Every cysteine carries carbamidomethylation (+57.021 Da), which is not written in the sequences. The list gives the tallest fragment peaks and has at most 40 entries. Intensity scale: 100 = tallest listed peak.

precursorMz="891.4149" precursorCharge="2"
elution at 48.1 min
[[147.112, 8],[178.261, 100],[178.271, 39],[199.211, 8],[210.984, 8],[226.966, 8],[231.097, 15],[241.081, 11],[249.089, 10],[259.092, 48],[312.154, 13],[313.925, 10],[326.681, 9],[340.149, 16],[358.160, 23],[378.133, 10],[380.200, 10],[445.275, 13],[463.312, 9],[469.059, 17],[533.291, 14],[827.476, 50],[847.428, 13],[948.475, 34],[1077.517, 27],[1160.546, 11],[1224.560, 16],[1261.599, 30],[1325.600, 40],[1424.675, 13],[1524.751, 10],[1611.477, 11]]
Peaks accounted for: 147.112 y(1) +K, 533.291 y(5), 847.428 y(7) +WQ, 948.475 y(8) +T, 1077.517 y(9) +E, 1224.560 y(10) +M(+15.99), 1325.600 y(11) +T, 1424.675 y(12) +V, 259.092 b(2) +EE, 358.160 b(3) +V, 1261.599 y(11)-CH4SO, 241.081 b(2)-H2O, 340.149 b(3)-H2O, 231.097 a(2), 249.089 TM(+15.99) internal, 378.133 TM(+15.99)E internal
Interpretation: EEVVTM(+15.99)ETWQEGSLK
Confidence in the match: 99%
Modified residues: oxidation on M6; Chemical formula: C76H120N18O29S; Calculated mass: 1780.8189 Da; Precursor mass error: -2.1 ppm; Intensity explained: 50%; Bonds covered: 9 of 14; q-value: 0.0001; Measured neutral mass: 1780.815 Da; Stretches of unproven order: W9-Q10, E11-L14

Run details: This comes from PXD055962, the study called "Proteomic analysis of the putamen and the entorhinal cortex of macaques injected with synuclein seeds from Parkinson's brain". Experimental condition: organism: Papio (baboon). Digestion of the proteins employed trypsin. Tandem mass spectra were obtained on Orbitrap Fusion Lumos by means of HCD fragmentation.